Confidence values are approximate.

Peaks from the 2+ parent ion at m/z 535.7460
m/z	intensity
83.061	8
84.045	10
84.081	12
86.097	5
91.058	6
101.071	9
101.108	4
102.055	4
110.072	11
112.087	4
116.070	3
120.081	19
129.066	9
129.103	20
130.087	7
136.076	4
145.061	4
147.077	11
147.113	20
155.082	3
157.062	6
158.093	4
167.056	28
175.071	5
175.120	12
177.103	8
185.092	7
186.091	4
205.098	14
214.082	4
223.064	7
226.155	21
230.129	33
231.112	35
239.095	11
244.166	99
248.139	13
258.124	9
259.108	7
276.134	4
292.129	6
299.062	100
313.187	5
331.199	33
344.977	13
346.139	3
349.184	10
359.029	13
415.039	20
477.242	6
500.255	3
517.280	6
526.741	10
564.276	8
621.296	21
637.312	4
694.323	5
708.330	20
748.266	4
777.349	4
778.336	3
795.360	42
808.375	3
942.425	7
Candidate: QFSSGSQSSR
How sure: very high, 99%
Mods: none | Chemical formula: C42H67N15O18 | Calculated monoisotopic mass: 1069.4789 Da | Precursor mass error: -1.3 ppm | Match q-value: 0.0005 | Protein match: Keratin, type I cytoskeletal 14 (KRT14, P02533) | Protein's organism: Homo sapiens | Residues whose order the peaks leave open: none
Fragment matches: 84.05 [imm. Q-NH3], 101.07 [a1], 112.09 [imm. R-NH3], 120.08 [imm. F], 158.09 [y1-NH3], 175.12 [y1], 248.14 [a2], 258.12 [b2-H2O], 259.11 [b2-NH3], 276.13 [b2], 346.14 [b3-NH3], 349.18 [y3], 477.24 [y4], 526.74 [precursor-H2O++], 564.28 [y5], 621.30 [y6], 708.33 [y7], 777.35 [y8-H2O], 778.34 [y8-NH3], 795.36 [y8], 942.43 [y9]

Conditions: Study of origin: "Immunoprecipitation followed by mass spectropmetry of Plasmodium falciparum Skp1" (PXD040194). Source organism: Plasmodium falciparum 3D7. Enzyme: trypsin. Acquisition details: instrument Q Exactive HF, fragmentation HCD.